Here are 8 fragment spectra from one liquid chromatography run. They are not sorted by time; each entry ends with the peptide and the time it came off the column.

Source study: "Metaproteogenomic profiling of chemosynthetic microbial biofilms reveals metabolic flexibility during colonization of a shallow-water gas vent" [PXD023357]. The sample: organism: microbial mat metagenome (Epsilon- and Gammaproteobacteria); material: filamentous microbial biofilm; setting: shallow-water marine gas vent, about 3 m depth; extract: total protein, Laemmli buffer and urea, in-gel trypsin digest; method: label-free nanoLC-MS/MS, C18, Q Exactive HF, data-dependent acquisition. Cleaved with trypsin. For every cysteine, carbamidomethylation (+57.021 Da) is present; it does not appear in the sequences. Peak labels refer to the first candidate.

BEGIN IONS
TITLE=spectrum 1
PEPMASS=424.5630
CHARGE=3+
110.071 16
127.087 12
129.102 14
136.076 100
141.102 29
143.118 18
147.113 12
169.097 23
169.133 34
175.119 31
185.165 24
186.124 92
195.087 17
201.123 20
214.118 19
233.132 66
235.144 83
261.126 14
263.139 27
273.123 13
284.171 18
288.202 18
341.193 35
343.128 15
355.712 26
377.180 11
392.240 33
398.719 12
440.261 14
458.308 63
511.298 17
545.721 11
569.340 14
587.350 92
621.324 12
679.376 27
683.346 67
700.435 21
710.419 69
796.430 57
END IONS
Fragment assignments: 147.113 [y1 +K] | 284.171 [y2 +H] | 341.193 [y3 +G] | 440.261 [y4 +V] | 511.298 [y5 +A] | 683.346 [y7 +GD] | 796.430 [y8 +I] | 398.719 [y8^2] | 214.118 [b2 +NV] | 377.180 [b3 +Y] | 129.102 [y1-H2O] | 186.124 [a2] | 110.071 [Imm-H] | 136.076 [Imm-Y]
Suggested sequence: NVYVIGDAVGHK
Confidence: 0.99
Elution time: 69.5 minutes

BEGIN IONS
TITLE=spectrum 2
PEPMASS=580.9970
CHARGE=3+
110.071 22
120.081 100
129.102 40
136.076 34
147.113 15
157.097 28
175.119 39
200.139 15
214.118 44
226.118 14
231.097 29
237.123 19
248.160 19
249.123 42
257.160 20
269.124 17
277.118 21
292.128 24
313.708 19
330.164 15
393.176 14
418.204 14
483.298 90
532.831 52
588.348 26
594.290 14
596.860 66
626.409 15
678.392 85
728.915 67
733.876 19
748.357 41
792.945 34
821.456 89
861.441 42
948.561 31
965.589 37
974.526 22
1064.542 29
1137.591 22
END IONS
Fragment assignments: 175.119 [y1 +R] | 626.409 [y5] | 313.708 [y5^2] | 965.589 [y8 +PIE] | 483.298 [y8^2] | 532.831 [y9^2 +V] | 596.860 [y10^2 +Q] | 678.392 [y11^2 +Y] | 728.915 [y12^2 +T] | 792.945 [y14^2 +GA] | 821.456 [y15^2 +G] | 157.097 [b2 +VG] | 214.118 [b3 +G] | 257.160 [y2-NH3] | 948.561 [y8-NH3] | 588.348 [y10-NH3^2] | 129.102 [a2] | 292.128 [int. YQ] | 393.176 [int. TYQ] | 136.076 [Imm-Y]
Suggested sequence: VGGATYQVPIEVRPVR
Confidence: 0.99
Elution time: 101.6 minutes

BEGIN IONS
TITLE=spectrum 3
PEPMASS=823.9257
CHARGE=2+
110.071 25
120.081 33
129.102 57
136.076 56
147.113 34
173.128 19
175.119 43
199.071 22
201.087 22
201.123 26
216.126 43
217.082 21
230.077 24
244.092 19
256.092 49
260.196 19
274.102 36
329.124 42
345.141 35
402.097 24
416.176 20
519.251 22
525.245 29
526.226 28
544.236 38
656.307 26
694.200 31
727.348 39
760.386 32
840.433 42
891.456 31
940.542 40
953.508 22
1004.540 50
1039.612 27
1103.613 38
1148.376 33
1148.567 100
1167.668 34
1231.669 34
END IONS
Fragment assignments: 147.113 [y1 +K] | 260.196 [y2 +I] | 891.456 [y8] | 1004.540 [y9 +L] | 1103.613 [y10 +V] | 1231.669 [y12 +GA] | 217.082 [b2 +DT] | 274.102 [b3 +G] | 345.141 [b4 +A] | 416.176 [b5 +A] | 544.236 [b7 +GA] | 129.102 [y1-H2O] | 760.386 [y7-NH3] | 940.542 [y9-CH4SO] | 1039.612 [y10-CH4SO] | 1167.668 [y12-CH4SO] | 199.071 [b2-H2O] | 256.092 [b3-H2O] | 526.226 [b7-H2O]
Suggested sequence: DTGAAGAVLNEM[+15.9949]VAAIK
Confidence: 0.99
Elution time: 112.0 minutes

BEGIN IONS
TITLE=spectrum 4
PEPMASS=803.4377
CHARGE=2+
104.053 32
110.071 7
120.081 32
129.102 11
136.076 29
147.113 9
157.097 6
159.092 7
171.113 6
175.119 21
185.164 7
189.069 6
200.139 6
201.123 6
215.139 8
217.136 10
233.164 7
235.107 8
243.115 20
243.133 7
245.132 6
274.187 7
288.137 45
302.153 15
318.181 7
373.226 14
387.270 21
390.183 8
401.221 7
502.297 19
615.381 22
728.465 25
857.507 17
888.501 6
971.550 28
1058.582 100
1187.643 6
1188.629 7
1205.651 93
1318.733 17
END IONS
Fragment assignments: 175.119 [y1 +R] | 274.187 [y2 +V] | 387.270 [y3 +I] | 502.297 [y4 +D] | 615.381 [y5 +I] | 728.465 [y6 +I] | 857.507 [y7 +E] | 971.550 [y8 +N] | 1058.582 [y9 +S] | 1205.651 [y10 +F] | 1318.733 [y11 +L] | 157.097 [b2 +VG] | 288.137 [b3 +M] | 401.221 [b4 +L] | 1187.643 [y10-H2O] | 1188.629 [y10-NH3] | 129.102 [a2] | 373.226 [a4] | 189.069 [int. GM] | 215.139 [int. EI-CO] | 217.136 [int. ML-CO] | 235.107 [int. FS] | 243.133 [int. EI] | 245.132 [int. ML] | 302.153 [int. GML] | 104.053 [Imm-M] | 120.081 [Imm-F]
Suggested sequence: VGMLFSNEIIDIVR
Confidence: 0.99
Elution time: 152.6 minutes

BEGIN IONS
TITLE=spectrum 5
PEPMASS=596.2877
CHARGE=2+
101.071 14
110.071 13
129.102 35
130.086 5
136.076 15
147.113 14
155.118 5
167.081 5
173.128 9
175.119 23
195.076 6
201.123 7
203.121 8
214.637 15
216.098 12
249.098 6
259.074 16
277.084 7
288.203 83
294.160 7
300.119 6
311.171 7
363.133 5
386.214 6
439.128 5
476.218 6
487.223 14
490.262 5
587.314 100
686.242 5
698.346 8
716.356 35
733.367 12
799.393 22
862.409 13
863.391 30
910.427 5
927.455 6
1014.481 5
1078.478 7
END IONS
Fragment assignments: 175.119 [y1 +R] | 288.203 [y2 +L] | 490.262 [y4 +SD] | 587.314 [y5 +P] | 294.160 [y5^2] | 716.356 [y6 +E] | 863.391 [y7 +M[+15.9949]] | 1078.478 [y9 +SQ] | 201.123 [b2 +LS] | 476.218 [b4 +QM[+15.9949]] | 698.346 [y6-H2O] | 799.393 [y7-CH4SO] | 927.455 [y8-CH4SO] | 487.223 [y8-H2O^2] | 1014.481 [y9-CH4SO] | 311.171 [b3-H2O] | 173.128 [a2] | 216.098 [int. SQ] | 259.074 [int. M[+15.9949]E-H2O] | 277.084 [int. M[+15.9949]E] | 300.119 [int. PSD] | 363.133 [int. SQM[+15.9949]] | 101.071 [Imm-Q]
Suggested sequence: LSQM[+15.9949]EPSDLR
Confidence: 0.99
Elution time: 46.4 minutes

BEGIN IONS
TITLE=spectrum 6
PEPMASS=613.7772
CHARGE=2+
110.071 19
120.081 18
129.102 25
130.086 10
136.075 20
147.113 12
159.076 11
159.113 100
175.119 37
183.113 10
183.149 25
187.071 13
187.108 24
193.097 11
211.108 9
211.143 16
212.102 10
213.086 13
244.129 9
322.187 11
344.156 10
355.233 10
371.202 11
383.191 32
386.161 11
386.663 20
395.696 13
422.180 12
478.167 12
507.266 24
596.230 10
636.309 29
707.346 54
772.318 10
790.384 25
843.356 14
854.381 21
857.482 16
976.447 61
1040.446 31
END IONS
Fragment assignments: 175.119 [y1 +R] | 322.187 [y2 +F] | 507.266 [y4 +NA] | 636.309 [y5 +E] | 707.346 [y6 +A] | 854.381 [y7 +M[+15.9949]] | 1040.446 [y9 +GE] | 187.108 [b2 +SV] | 244.129 [b3 +G] | 790.384 [y7-CH4SO] | 976.447 [y9-CH4SO] | 159.113 [a2] | 159.076 [int. GE-CO] | 187.071 [int. GE] | 120.081 [Imm-F]
Suggested sequence: SVGEM[+15.9949]AENAFR
Confidence: 0.99
Elution time: 60.3 minutes

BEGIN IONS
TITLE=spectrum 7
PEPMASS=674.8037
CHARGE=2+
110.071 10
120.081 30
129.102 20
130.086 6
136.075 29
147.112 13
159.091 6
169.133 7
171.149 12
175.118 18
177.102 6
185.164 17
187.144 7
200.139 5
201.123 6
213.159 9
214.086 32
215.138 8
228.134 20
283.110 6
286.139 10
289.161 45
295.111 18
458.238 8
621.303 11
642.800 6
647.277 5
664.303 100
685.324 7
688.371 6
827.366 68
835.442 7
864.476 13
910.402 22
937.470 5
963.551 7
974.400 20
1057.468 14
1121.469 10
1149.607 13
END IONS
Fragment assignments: 175.118 [y1 +R] | 289.161 [y2 +N] | 664.303 [y5 +PYD] | 827.366 [y6 +Y] | 974.400 [y7 +M[+15.9949]] | 1121.469 [y8 +F] | 228.134 [b3 +GGI] | 647.277 [y5-NH3] | 910.402 [y7-CH4SO] | 1057.468 [y8-CH4SO] | 458.238 [b5-CH4SO] | 621.303 [b6-CH4SO] | 200.139 [a3] | 642.800 [precursor-CH4SO^2] | 295.111 [int. FM[+15.9949]] | 120.081 [Imm-F] | 136.075 [Imm-Y]
Suggested sequence: GGIFM[+15.9949]YPYDNR
Confidence: 0.99
Elution time: 102.4 minutes

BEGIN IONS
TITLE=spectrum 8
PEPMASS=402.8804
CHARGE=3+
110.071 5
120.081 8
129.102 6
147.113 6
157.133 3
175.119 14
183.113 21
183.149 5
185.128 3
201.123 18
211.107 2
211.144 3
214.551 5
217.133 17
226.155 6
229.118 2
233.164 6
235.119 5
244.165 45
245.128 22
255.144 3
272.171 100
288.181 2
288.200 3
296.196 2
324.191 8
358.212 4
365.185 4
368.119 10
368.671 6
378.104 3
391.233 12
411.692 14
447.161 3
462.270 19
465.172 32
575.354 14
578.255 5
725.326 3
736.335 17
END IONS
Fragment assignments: 175.119 [y1 +R] | 272.171 [y2 +P] | 736.335 [y6] | 368.671 [y6^2] | 365.185 [y9^3 +PFI] | 211.144 [b2 +LP] | 358.212 [b3 +F] | 255.144 [y2-NH3] | 183.149 [a2] | 368.119 [int. HDD] | 465.172 [int. PHDD] | 110.071 [Imm-H] | 120.081 [Imm-F]
Suggested sequence: LPFIPHDDPR
Confidence: 0.99
Elution time: 84.9 minutes